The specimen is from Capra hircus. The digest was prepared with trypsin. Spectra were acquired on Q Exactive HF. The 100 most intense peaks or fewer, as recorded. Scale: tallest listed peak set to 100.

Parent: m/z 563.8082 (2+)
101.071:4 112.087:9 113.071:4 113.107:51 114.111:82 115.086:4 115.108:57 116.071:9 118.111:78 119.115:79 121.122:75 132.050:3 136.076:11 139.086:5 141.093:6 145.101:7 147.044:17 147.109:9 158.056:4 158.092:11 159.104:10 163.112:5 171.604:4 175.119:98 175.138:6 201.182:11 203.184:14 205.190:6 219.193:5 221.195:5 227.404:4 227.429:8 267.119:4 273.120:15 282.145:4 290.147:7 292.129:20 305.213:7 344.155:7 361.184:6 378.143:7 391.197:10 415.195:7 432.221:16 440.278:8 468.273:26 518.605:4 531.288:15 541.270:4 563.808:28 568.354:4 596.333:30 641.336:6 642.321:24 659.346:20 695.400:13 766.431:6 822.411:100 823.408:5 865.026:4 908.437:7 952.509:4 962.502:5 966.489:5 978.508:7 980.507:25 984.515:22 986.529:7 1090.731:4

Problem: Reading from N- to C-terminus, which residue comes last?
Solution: It is arginine (R).

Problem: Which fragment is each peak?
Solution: 175.12 -> y1, 290.15 -> y2, 361.18 -> y3, 432.22 -> y4, 531.29 -> y5, 659.35 -> y6, 468.27 -> b1, 596.33 -> b2, 695.40 -> b3, 766.43 -> b4, 952.51 -> b6, 158.09 -> y1-NH3, 273.12 -> y2-NH3, 344.16 -> y3-NH3, 415.20 -> y4-NH3, 641.34 -> y6-H2O, 642.32 -> y6-NH3, 440.28 -> a1, 563.81 -> precursor++, 101.07 -> imm. Q, 112.09 -> imm. R-NH3, 136.08 -> imm. Y, 305.21 -> tag ion, 113.11 -> tag reporter, 114.11 -> tag reporter, 115.11 -> tag reporter, 118.11 -> tag reporter, 119.12 -> tag reporter, 121.12 -> tag reporter

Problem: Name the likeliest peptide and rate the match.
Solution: (+304.21)-YQVAADR
Reliability: 0.99